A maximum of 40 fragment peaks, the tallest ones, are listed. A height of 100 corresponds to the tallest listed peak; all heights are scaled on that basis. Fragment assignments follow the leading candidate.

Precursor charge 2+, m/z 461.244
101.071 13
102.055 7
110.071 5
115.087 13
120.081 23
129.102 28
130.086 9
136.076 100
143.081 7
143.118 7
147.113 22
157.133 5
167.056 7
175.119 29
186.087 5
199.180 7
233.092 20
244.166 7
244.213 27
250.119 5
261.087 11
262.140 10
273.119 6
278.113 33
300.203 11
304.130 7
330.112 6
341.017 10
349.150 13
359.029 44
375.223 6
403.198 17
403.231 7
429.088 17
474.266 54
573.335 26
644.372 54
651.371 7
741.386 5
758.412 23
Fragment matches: 136.08 = Y immonium | 175.12 = y1 | 186.09 = int(NA) | 250.12 = a2 | 261.09 = b2-17 | 273.12 = y2-17 | 278.11 = b2 | 349.15 = b3 | 403.23 = y3 | 474.27 = y4 | 573.34 = y5 | 644.37 = y6 | 741.39 = y7-17 | 758.41 = y7
Proposed sequence: YNAVALDR (secure, 99%)
Formula: C40H64N12O13
Monoisotopic mass: 920.4716 Da
Organism: Entamoeba histolytica
Neutral mass: 920.473 Da

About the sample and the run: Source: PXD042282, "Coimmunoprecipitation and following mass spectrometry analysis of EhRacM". The sample was sourced from Entamoeba histolytica HM-1:IMSS. Experimental condition: strain: HM-1:IMSS; material: trophozoites; genotype: empty vector (pEhEx-HA mock); treatment: DSP crosslinking; medium: BIS medium; extract: anti-HA co-immunoprecipitation eluate. Proteins were cut into peptides with trypsin. The mass spectrometer was Orbitrap Fusion Lumos.